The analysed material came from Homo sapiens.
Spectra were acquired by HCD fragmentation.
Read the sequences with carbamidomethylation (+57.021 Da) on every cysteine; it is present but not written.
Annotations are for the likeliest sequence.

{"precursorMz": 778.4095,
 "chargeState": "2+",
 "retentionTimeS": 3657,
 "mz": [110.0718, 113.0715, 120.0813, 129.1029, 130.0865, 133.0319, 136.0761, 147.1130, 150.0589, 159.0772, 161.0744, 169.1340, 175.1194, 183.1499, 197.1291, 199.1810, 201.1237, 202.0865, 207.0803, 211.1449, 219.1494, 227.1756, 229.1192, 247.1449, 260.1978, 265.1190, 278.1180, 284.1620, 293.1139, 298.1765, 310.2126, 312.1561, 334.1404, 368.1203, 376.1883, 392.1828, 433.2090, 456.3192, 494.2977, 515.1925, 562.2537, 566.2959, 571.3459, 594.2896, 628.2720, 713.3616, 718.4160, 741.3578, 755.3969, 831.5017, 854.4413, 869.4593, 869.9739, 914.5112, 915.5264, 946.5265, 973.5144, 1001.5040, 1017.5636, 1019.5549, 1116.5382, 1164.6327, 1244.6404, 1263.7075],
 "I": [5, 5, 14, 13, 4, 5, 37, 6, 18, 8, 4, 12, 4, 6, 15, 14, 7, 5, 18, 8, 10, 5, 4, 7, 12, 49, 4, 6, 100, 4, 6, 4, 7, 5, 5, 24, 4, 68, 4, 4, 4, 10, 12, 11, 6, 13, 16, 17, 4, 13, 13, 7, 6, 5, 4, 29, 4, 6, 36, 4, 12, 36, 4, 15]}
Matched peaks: imm(F) (120.08); y_1-H2O (129.10); y_1-NH3 (130.09); imm(Y) (136.08); y_1 (147.11); int. PV-CO (169.13); int. PV (197.13); int. EV-CO (201.12); int. VF-CO (219.15); int. EV (229.12); int. VF (247.14); y_2 (260.20); a_2 (265.12); b_2 (293.11); int. PVI (310.21); int. DPV (312.16); int. FAD (334.14); int. EVF (376.19); b_3 (392.18); int. VFAD (433.21); y_4 (456.32); y_5 (571.35); y_6 (718.42); y_7 (831.50); y_8 (946.53); y_9 (1017.56); y_10 (1164.63); y_11 (1263.71)
Sequences that fit: {"YEVFADLFDPVIK": "99%"}
Mods: none | Calculated mass: 1554.7970 Da | Intensity explained: 68% | Backbone bonds with an ion: 10 of 12 | Organism: Homo sapiens | Order taken from the database: Y1-E2, P10-V11